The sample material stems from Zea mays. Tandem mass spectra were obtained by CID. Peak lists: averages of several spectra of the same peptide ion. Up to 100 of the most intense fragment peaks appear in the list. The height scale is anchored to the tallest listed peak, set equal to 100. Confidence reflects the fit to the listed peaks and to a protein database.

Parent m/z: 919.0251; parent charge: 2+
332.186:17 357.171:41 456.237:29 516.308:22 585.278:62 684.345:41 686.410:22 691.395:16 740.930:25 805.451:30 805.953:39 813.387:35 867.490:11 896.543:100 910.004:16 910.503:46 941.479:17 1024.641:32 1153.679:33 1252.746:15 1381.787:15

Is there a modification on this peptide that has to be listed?
No modification to report.

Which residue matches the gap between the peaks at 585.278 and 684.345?
With a residue mass of 99.068, valine (V) matches the gap of 99.067.

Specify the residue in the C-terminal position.
Residue: lysine (K).

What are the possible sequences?
NIEVEVEKPLGLALGQK 0.99

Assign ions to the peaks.
y3	332.186
y5	516.308
y7	686.410
y9	896.543
y10	1024.641
y11	1153.679
y12	1252.746
y13	1381.787
y13++	691.395
y14++	740.930
y15++	805.451
b3	357.171
b4	456.237
b5	585.278
b6	684.345
b7	813.387
b8	941.479
precursor-H2O++	910.004
precursor-NH3++	910.503
y15++ isotope	805.953

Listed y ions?
y3, y5, y7, y9, y10, y11, y12, y13, y14 and y15.

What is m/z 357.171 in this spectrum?
What appears at m/z 357.171 is b3, namely the first 3 residues (NIE), charge 1+.

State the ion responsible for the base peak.
Assignment for m/z 896.543: y9, i.e. the last 9 residues (PLGLALGQK), charge 1+.

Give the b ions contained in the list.
b3, b4, b5, b6, b7 and b8.